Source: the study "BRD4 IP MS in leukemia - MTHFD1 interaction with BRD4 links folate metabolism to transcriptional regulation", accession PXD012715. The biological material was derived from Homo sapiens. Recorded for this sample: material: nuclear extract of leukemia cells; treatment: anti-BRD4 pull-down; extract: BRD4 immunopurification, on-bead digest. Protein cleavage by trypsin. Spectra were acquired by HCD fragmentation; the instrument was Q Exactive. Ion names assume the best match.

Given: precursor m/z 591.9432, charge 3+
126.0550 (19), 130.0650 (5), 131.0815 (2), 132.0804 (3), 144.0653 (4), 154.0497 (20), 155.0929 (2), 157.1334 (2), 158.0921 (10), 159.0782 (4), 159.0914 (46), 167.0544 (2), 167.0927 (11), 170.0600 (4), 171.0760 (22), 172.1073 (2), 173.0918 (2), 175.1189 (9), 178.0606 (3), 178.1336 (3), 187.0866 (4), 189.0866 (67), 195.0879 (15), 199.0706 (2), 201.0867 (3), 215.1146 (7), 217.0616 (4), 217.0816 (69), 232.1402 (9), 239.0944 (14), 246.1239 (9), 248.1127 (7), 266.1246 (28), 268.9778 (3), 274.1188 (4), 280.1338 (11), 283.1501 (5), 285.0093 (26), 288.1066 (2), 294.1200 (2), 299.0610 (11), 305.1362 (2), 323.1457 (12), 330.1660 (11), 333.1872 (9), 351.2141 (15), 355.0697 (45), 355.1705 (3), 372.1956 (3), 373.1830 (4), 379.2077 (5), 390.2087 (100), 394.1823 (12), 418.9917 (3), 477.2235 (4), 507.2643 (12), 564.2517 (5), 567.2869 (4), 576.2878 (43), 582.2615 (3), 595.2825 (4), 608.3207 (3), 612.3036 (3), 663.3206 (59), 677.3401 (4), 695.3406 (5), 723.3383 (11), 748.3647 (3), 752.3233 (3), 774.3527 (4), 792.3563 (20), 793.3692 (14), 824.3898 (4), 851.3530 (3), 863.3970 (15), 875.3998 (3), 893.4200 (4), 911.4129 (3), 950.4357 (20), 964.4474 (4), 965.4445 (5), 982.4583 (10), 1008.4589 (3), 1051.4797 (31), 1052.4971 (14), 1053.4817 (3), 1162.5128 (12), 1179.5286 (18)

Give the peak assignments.
y1 at 175.12; y2 at 232.14; y3 at 333.19; y4 at 390.21; y5 at 576.29; y6 at 663.32; y7 at 792.36; y8 at 863.40; y9 at 950.44; y10 at 1051.48; y11 at 1179.53; b2 at 217.08; b3 at 330.17; b6 at 595.28; b7 at 723.34; b8 at 824.39; b9 at 911.41; b10 at 982.46; y1-NH3 at 158.09; y2-NH3 at 215.11; y4-H2O at 372.20; y4-NH3 at 373.18; y5-NH3++ at 280.13; y7-H2O at 774.35; y11-NH3 at 1162.51; b2-H2O at 199.07; b10-H2O at 964.45; a2 at 189.09; a6 at 567.29; internal GH-CO at 167.09; internal AE-CO at 173.09; internal GH at 195.09; internal AE at 201.09; internal SW-CO at 246.12; internal HQ at 266.12; internal SW at 274.12; internal GHQ at 323.15; internal LAGH at 379.21; internal AGHQ at 394.18; W immonium at 159.09

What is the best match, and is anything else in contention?
SELAGHQTSAESWGTGR
Certainty: 99%

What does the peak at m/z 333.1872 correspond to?
Assignment for m/z 333.1872: y3, i.e. the last 3 residues (TGR), charge 1+.

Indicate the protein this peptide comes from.
Large ribosomal subunit protein uL4 (RPL4, P36578), residues 55 to 71.

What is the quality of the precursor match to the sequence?
The calculated m/z equals 591.9432; accordingly, the error equals 0.0 ppm.